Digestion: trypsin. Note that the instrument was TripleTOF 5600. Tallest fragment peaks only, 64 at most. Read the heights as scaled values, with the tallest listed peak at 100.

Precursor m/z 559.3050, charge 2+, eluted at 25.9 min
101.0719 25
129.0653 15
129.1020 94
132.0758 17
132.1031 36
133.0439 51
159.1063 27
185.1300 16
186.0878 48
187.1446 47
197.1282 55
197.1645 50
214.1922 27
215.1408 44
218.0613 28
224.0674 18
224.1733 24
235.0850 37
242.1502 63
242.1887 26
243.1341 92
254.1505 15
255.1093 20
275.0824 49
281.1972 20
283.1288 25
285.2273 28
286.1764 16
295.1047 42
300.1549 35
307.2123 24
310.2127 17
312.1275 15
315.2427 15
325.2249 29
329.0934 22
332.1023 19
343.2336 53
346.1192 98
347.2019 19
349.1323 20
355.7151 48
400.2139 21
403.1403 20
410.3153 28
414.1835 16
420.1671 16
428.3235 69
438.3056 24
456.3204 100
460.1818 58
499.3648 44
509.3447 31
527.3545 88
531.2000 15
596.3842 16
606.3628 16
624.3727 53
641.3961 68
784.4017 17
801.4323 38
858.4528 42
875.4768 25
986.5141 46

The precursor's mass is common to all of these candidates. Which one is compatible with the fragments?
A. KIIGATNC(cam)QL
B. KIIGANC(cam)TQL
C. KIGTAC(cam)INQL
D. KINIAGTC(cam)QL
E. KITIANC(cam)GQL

The answer is KITIANC(cam)GQL, option E.

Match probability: 99%
Peak assignments: 101.0719 is immonium Q, 132.1031 is y1, 133.0439 is immonium C(cam), 214.1922 is a2, 224.1733 is b2-18, 242.1502 is y2-18, 242.1887 is b2, 243.1341 is y2-17, 286.1764 is TIA internal, 300.1549 is y3-17, 315.2427 is a3, 325.2249 is b3-18, 332.1023 is NC(cam)G internal, 343.2336 is b3, 346.1192 is ANC(cam) internal, 403.1403 is ANC(cam)G internal, 428.3235 is a4, 438.3056 is b4-18, 456.3204 is b4, 460.1818 is y4-17, 499.3648 is a5, 509.3447 is b5-18, 527.3545 is b5, 624.3727 is b6-17, 641.3961 is b6, 784.4017 is b7-17, 801.4323 is b7, 858.4528 is b8, 986.5141 is b9